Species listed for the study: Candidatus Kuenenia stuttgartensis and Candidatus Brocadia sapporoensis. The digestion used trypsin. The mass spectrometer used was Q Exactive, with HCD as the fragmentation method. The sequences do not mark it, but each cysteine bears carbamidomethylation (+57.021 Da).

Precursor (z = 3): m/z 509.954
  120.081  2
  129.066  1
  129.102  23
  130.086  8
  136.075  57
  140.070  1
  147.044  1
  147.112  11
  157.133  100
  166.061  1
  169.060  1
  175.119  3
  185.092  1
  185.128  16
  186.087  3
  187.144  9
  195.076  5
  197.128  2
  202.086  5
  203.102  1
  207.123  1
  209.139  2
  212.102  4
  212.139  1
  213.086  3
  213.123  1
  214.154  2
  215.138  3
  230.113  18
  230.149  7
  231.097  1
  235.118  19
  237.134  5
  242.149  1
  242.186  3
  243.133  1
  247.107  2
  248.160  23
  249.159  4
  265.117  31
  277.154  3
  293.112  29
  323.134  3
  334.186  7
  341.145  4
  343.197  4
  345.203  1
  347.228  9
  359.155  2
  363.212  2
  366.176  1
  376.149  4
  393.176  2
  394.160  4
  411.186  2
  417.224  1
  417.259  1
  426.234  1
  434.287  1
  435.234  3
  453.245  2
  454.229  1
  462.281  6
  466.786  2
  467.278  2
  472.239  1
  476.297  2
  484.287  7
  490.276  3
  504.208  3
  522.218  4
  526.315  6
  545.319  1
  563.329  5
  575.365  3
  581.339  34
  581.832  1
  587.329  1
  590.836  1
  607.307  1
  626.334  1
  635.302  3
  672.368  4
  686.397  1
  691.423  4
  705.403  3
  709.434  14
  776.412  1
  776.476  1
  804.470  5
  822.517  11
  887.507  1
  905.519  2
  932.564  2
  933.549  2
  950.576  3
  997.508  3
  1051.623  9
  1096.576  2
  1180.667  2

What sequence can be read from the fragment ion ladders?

From precursor m/z 509.954 and charge 3+, the neutral mass comes to 1526.840 Da.

y fragments, read from the C-terminus, starting with one water and one proton (19.018):
y1 147.112: +128.094 = K
y2 248.160: +101.048 = T
y3 347.228: +99.068 = V
y4 484.287: +137.059 = H
y5 581.339: +97.052 = P
y6 709.434: +128.095 = K
y7 822.517: +113.083 = L/I
y8 950.576: +128.059 = Q
y9 1051.623: +101.047 = T
y10 1180.667: +129.044 = E
From the final y ion to the whole peptide (MH+): 347.18 = an unresolved gap

Result: <347.18>ETQLKPHVTK, incomplete where a mass is shown. L stands for leucine or isoleucine, which have the same mass.

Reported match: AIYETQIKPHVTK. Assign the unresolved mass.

The gap of 347.18 is AIY, calculated 347.185.
Calculated mass 1526.846 Da; observed 1526.840 Da.

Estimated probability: 99%
Fragment matches: 129.102 = y1-18, 130.086 = y1-17, 136.075 = Imm-Y, 147.112 = y1, 157.133 = a2, 185.128 = b2, 203.102 = ET-28 internal, 207.123 = PH-28 internal, 209.139 = HV-28 internal, 212.102 = TQ-18 internal, 213.086 = ET-18 internal, 214.154 = QI-28 internal, 230.113 = TQ internal, 230.149 = y2-18, 231.097 = ET internal, 235.118 = PH internal, 237.134 = HV internal, 242.149 = QI internal, 242.186 = IK internal, 248.160 = y2, 249.159 = IY-28 internal, 265.117 = YE-28 internal, 277.154 = IY internal, 293.112 = YE internal, 334.186 = PHV internal, 341.145 = ETQ-18 internal, 343.197 = TQI internal, 347.228 = y3, 359.155 = ETQ internal, 363.212 = KPH internal, 376.149 = YET-18 internal, 394.160 = YET internal, 435.234 = PHVT internal, 462.281 = KPHV internal, 466.786 = y8-18^2, 467.278 = y8-17^2, 472.239 = ETQI internal, 476.297 = IKPH internal, 484.287 = y4, 522.218 = YETQ internal, 526.315 = y9^2, 563.329 = y5-18, 581.339 = y5, 581.832 = y10-18^2, 590.836 = y10^2, 672.368 = y11^2, 691.423 = y6-18, 709.434 = y6, 822.517 = y7, 932.564 = y8-18, 933.549 = y8-17, 950.576 = y8, 1051.623 = y9, 1180.667 = y10